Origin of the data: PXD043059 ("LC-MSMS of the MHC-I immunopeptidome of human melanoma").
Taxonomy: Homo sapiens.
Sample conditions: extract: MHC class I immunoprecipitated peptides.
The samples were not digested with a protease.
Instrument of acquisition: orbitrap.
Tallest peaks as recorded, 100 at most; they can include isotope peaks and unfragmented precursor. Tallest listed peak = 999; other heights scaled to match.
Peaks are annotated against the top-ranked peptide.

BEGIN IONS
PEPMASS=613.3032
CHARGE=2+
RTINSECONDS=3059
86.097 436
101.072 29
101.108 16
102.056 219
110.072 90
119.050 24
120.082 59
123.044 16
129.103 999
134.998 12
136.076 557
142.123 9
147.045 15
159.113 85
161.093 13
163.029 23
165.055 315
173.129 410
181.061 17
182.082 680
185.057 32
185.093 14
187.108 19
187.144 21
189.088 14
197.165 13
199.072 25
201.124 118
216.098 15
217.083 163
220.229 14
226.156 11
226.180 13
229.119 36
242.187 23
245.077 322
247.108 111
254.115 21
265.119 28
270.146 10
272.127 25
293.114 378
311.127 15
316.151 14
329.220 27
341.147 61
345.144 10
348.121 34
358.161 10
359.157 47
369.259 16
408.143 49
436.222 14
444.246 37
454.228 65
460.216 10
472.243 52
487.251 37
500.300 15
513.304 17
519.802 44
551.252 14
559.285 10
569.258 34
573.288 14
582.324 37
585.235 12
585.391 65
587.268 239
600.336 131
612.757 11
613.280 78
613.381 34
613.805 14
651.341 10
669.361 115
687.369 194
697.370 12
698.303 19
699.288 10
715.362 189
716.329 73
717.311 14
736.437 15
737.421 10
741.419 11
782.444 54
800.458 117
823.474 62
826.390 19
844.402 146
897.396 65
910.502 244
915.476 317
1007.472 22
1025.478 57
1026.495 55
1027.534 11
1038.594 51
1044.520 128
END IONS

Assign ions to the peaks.
182.08 is y1 +Y | 311.13 is y2 +E | 897.40 is y8 | 1025.48 is y9 +K | 201.12 is b2 +SL | 329.22 is b3 +K | 513.30 is b5 +PS | 600.34 is b6 +S | 687.37 is b7 +S | 800.46 is b8 +I | 915.48 is b9 +D | 1044.52 is b10 +E | 293.11 is y2-H2O | 408.14 is y3-H2O | 1007.47 is y9-H2O | 582.32 is b6-H2O | 669.36 is b7-H2O | 782.44 is b8-H2O | 173.13 is a2 | 185.09 is internal-PS | 217.08 is internal-DE-CO | 226.16 is internal-KP | 229.12 is internal-ID | 242.19 is internal-LK | 245.08 is internal-DE | 254.12 is internal-PSS-H2O | 272.13 is internal-PSS | 316.15 is internal-SID | 358.16 is internal-IDE | 359.16 is internal-PSSS | 472.24 is internal-PSSSI | 587.27 is internal-PSSSID | 86.10 is imm L/I | 101.11 is imm K | 102.06 is imm E | 136.08 is imm Y

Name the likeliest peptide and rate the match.
SLKPSSSIDEY
Reliability: 99%

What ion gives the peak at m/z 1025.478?
For m/z 1025.478, the assignment is y9: the last 9 residues (KPSSSIDEY), charge 1+.